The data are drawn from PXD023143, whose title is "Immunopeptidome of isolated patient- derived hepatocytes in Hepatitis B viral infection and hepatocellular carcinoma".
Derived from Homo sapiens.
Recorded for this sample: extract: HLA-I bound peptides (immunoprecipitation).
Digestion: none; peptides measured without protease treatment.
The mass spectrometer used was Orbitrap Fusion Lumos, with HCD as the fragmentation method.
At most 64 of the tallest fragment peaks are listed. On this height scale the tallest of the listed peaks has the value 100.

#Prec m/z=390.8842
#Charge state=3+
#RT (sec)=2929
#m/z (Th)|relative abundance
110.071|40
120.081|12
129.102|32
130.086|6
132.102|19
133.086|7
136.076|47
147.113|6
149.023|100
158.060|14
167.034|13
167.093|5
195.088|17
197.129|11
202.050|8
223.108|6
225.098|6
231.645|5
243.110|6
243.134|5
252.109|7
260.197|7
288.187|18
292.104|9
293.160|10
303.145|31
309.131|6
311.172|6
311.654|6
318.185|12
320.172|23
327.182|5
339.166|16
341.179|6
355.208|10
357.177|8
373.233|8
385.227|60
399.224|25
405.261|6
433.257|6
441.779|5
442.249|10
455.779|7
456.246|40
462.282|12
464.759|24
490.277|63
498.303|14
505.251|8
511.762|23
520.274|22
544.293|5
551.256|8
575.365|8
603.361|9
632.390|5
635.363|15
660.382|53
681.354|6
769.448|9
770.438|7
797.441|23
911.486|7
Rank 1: YRLGLGHNQI (very high)
Modifications: none
Molecular formula: C52H83N17O14
Cleavages seen: 8 of 9
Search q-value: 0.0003
Assigned peaks:
132.102: y1+
320.172: b2+
433.257: b3+
490.277: b4+
603.361: b5+
660.382: b6+
797.441: b7+
399.224: b7++
911.486: b8+
456.246: b8++
520.274: b9++
243.134: y2-NH3+
357.177: y3-NH3+
551.256: y5-NH3+
303.145: b2-NH3+
511.762: b9-NH3++
405.261: a3+
462.282: a4+
575.365: a5+
632.390: a6+
769.448: a7+
167.093: int. GH-CO
195.088: int. GH
243.110: int. NQ
252.109: int. HN
309.131: int. GHN
110.071: imm H
136.076: imm Y